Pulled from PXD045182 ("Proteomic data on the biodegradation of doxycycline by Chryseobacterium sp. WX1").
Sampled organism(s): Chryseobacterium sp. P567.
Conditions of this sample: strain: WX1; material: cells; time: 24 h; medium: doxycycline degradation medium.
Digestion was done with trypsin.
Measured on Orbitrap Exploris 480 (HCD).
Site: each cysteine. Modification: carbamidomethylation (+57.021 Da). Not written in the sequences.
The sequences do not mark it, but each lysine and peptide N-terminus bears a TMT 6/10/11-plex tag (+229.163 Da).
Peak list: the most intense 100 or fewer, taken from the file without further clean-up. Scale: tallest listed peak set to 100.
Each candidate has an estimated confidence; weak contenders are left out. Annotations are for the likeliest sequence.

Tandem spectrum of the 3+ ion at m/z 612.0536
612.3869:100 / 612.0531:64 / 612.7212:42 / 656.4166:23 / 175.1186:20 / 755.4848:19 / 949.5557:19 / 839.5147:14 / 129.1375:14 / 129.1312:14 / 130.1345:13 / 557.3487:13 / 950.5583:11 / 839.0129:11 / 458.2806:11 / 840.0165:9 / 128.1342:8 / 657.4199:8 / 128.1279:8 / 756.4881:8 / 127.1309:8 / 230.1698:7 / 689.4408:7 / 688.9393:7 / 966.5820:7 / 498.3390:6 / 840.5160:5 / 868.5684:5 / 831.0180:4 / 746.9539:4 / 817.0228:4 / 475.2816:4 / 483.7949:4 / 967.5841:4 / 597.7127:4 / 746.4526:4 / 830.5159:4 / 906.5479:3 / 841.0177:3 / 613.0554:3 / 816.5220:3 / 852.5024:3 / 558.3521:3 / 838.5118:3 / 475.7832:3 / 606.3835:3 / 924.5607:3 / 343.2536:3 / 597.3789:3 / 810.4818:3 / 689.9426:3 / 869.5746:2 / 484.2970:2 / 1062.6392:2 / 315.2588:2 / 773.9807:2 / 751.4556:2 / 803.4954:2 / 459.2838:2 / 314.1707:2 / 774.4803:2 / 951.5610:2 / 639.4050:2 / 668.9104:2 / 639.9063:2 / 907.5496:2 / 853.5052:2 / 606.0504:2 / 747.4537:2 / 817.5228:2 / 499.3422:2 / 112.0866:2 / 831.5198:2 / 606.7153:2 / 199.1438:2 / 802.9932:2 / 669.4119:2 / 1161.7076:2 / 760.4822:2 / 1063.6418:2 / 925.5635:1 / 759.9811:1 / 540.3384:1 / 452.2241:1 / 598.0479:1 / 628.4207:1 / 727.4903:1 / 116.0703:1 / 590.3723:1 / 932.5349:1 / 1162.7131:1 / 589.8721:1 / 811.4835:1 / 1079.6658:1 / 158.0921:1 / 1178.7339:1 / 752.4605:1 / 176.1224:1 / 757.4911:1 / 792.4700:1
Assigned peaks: Imm-R-NH3 (112.0866), reporter (127.1309), reporter (128.1279), reporter (128.1342), reporter (129.1312), reporter (129.1375), reporter (130.1345), y1-NH3 (158.0921), y1 (175.1186), y1 13C (176.1224), int(VV) (199.1438), intact tag (230.1698), int(DVV) (314.1707), a1 (315.2588), b1 (343.2536), b2 (458.2806), b2 13C (459.2838), y8-NH3++ (475.2816), y8-NH3++ 13C (475.7832), y8++ (483.7949), y8++ 13C (484.2970), y4 (498.3390), y4 13C (499.3422), y9++ (540.3384), b3 (557.3487), b3 13C (558.3521), y10++ (589.8721), y10++ 13C (590.3723), parent-H2O+++ (606.0504), parent-NH3+++ (606.3835), parent-NH3+++ 13C (606.7153), parent+++ (612.0531), parent+++ 13C (612.3869), parent+++ 13C2 (612.7212), parent+++ 13C3 (613.0554), a4 (628.4207), y11++ (639.4050), y11++ 13C (639.9063), b4 (656.4166), b4 13C (657.4199), b10++ (668.9104), b10++ 13C (669.4119), y12++ (688.9393), y12++ 13C (689.4408), y12++ 13C2 (689.9426), a5 (727.4903), y13++ (746.4526), y13++ 13C (746.9539), y13++ 13C2 (747.4537), y6-NH3 (751.4556), y6-NH3 13C (752.4605), b5 (755.4848), b5 13C (756.4881), b5 13C2 (757.4911), b12++ (773.9807), b12++ 13C (774.4803), b13++ (830.5159), b13++ 13C (831.0180), b13++ 13C2 (831.5198), y7-NH3 (852.5024), y7-NH3 13C (853.5052), b6 (868.5684), b6 13C (869.5746), y8-NH3 (949.5557), y8-NH3 13C (950.5583), y8-NH3 13C2 (951.5610), y8 (966.5820), y8 13C (967.5841), y9-NH3 (1062.6392), y9-NH3 13C (1063.6418), y9 (1079.6658), y10-NH3 (1161.7076), y10-NH3 13C (1162.7131), y10 (1178.7339)
Top candidate: LDVVVIPTNRPILR (very high)
Theoretical neutral mass: 1833.1403 Da
Bonds covered: 9 of 13
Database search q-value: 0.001
Neutral mass: 1833.139 Da